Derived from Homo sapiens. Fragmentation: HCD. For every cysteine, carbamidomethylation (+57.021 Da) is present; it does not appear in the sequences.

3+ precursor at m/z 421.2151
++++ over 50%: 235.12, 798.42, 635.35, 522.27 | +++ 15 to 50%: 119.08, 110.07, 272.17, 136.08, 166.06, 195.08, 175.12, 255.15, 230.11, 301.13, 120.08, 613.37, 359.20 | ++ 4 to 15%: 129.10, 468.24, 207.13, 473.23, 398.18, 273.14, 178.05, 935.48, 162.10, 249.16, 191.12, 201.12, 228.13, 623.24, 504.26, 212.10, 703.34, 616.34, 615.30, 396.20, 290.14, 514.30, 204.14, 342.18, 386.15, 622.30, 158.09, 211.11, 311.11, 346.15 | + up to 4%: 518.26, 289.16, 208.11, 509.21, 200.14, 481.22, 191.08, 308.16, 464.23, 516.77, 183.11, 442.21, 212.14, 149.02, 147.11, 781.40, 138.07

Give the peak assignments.
175.12 = y1 +R, 272.17 = y2 +P, 359.20 = y3 +S, 522.27 = y4 +Y, 635.35 = y5 +I, 798.42 = y6 +Y, 935.48 = y7 +H, 468.24 = y7^2, 516.77 = y8^2 +P, 230.11 = b2 +TQ, 464.23 = b4 +PH, 158.09 = y1-NH3, 255.15 = y2-NH3, 342.18 = y3-NH3, 504.26 = y4-H2O, 212.10 = b2-H2O, 207.13 = int(PH-CO), 235.12 = int(PH), 273.14 = int(HY-CO), 301.13 = int(HY), 398.18 = int(PHY), 110.07 = imm(H), 136.08 = imm(Y)

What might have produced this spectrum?
TQPHYIYSPR, almost certain, 99%

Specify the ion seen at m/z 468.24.
You are looking at y7^2 at m/z 468.24, which corresponds to the last 7 residues (HYIYSPR), charge 2+.

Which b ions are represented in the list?
b2 and b4.

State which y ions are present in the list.
y1, y2, y3, y4, y5, y6, y7 and y8.

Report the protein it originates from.
Cytoplasmic dynein 1 heavy chain 1 (DYNC1H1, Q14204), residues 2788 to 2797.